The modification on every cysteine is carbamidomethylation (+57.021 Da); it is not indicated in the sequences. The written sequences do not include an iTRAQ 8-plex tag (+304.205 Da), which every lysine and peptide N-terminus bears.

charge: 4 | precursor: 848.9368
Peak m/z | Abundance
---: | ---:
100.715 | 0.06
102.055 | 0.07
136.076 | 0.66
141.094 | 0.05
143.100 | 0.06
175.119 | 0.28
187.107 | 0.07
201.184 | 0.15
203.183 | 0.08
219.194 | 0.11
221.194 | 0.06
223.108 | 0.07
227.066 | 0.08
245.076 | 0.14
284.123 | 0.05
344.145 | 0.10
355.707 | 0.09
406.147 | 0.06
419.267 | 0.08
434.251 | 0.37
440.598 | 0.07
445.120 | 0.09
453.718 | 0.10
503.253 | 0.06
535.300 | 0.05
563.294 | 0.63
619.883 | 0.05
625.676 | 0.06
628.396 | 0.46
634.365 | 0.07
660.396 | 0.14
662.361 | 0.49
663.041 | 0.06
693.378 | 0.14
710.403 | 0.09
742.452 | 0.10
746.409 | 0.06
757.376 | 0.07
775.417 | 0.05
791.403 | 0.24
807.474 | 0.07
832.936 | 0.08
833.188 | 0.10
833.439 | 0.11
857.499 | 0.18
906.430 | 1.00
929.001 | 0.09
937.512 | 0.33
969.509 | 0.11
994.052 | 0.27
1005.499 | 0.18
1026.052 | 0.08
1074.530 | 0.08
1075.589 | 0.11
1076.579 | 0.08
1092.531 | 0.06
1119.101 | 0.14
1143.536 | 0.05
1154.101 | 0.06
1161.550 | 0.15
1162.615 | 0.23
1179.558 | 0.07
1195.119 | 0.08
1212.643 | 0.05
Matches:
* EEVEDVSSYLCTELDKIPM(+15.99)AQRR, 0.99
Molecular formula: C130[13C]14H238N38[15N]2O49S2 | Calculated mass: 3391.7213 Da | Precursor mass error: -0.9 ppm | Share of listed intensity explained: 70% | Observed mass: 3391.718 Da
What each peak is: 175.119 -> y1; 660.396 -> y8(2+); 440.598 -> y8(3+); 969.509 -> y13(2+); 1026.052 -> y14(2+); 434.251 -> b1; 563.294 -> b2; 662.361 -> b3; 791.403 -> b4; 906.430 -> b5; 1005.499 -> b6; 1092.531 -> b7; 1179.558 -> b8; 710.403 -> y6-64; 757.376 -> y6-17; 628.396 -> y8-64(2+); 937.512 -> y13-64(2+); 994.052 -> y14-64(2+); 1161.550 -> b8-18; 535.300 -> a2; 634.365 -> a3; 832.936 -> prec-64(4+); 187.107 -> internal VS; 227.066 -> internal ED-18; 245.076 -> internal ED; 344.145 -> internal VED; 102.055 -> imm(E); 136.076 -> imm(Y); 833.188 -> prec-64(4+) iso1; 833.439 -> prec-64(4+) iso2

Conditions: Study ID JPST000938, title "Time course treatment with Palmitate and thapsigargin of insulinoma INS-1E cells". Sample species: Rattus rattus. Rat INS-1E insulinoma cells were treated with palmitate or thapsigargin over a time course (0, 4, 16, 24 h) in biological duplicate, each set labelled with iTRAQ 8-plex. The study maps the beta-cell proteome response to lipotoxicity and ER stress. Sample details: material: INS-1E insulinoma cells; strain: INS-1E. The protease used was trypsin. Instrument used: LTQ Orbitrap Velos. Fragmentation used: HCD.